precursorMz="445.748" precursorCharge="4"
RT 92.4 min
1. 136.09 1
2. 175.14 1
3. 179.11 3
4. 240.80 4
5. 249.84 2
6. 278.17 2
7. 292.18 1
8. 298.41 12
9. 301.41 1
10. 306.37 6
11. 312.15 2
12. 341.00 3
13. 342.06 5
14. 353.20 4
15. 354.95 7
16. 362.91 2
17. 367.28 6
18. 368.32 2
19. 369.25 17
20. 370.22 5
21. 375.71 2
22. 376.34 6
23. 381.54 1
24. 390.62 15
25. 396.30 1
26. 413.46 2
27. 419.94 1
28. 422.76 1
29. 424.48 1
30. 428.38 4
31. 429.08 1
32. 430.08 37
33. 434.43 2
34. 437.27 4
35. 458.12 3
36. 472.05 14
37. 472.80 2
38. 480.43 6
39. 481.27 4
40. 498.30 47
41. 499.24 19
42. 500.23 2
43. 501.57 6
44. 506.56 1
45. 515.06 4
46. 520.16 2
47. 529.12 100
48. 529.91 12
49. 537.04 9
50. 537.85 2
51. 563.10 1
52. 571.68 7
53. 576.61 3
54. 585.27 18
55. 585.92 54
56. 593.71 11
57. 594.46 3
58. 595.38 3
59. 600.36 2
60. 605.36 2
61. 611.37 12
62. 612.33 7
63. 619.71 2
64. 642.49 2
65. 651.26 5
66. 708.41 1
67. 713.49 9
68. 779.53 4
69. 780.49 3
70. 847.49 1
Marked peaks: 312.15 is y2; 369.25 is y3; 498.30 is y4; 611.37 is y5; 306.37 is y5(2+); 537.04 is y9(2+); 593.71 is y10(2+); 367.28 is b1; 480.43 is b2; 298.41 is b3(2+); 779.53 is b5; 529.12 is b7(2+); 585.27 is b8(2+); 472.05 is b6(2+) or y12(3+); 368.32 is b1 iso1; 370.22 is y3 iso1; 499.24 is y4 iso1
Rank 1: (tmt)-HLDLAYNLLEGHR
Assignment confidence: confident, 99%
PTMs: a TMT 6/10/11-plex tag on the N-terminus
Theoretical neutral mass: 1778.9631 Da
Intensity explained: 53%
From protein: Serine/threonine-protein kinase 11-interacting protein (STK11IP, Q8N1F8)
Position in protein: 258-270
Protein's organism: Homo sapiens
Neutral mass: 1778.963 Da
Order taken from the database: Y6-N7, H12-R13

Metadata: The biological source of the sample is Homo sapiens. Conditions of this sample: run type: fraction series; strain: Jurkat; material: cells; health: T-cell acute lymphoblastic leukemia cell line; time: 4 hours; tmt channels: vehicle (DMSO) x3, ALV1 1 µM, ALV2 1 µM; fraction: 11. Enzymatic digestion was performed using trypsin. The spectra come from Orbitrap Fusion Lumos, and fragmentation was by CID. MS2 resolution: low (0.5 m/z tolerance).